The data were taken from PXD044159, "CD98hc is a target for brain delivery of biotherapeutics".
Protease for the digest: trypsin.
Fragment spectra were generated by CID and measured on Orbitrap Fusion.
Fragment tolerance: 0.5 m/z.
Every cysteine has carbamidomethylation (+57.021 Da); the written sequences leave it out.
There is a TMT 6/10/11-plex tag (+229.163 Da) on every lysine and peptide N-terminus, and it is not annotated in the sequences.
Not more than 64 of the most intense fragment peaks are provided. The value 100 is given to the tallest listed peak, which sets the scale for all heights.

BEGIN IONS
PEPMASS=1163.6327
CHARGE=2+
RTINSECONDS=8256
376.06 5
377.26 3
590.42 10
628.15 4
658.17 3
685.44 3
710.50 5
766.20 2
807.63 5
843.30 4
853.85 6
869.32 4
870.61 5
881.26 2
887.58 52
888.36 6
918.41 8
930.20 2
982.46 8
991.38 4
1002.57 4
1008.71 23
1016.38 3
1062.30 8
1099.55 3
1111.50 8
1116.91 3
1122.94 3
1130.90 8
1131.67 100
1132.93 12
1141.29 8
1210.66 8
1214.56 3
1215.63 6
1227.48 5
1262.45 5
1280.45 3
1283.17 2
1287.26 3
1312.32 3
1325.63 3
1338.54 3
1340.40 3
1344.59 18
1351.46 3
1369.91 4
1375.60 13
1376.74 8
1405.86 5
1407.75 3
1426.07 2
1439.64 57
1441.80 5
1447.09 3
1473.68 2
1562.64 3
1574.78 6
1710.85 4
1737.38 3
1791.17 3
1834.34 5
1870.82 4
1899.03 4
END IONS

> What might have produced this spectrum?
ILYM[Oxidation]TDEVNDPSLTIK
Reliability: 0.99

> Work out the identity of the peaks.
m/z 590.42: y3
m/z 685.44: y4-H2O
m/z 887.58: y6
m/z 982.46: b6
m/z 1002.57: y7
m/z 1099.55: y8-NH3
m/z 1111.50: b7
m/z 1210.66: b8
m/z 1215.63: y9
m/z 1344.59: y10
m/z 1439.64: b10
m/z 1441.80: y11-H2O
m/z 1870.82: y14

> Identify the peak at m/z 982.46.
The peak at m/z 982.46 belongs to b6, i.e. the first 6 residues (ILYMTD), charge 1+.

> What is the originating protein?
Cytochrome c oxidase subunit 2 (MT-CO2, P00403), residues 83 to 98.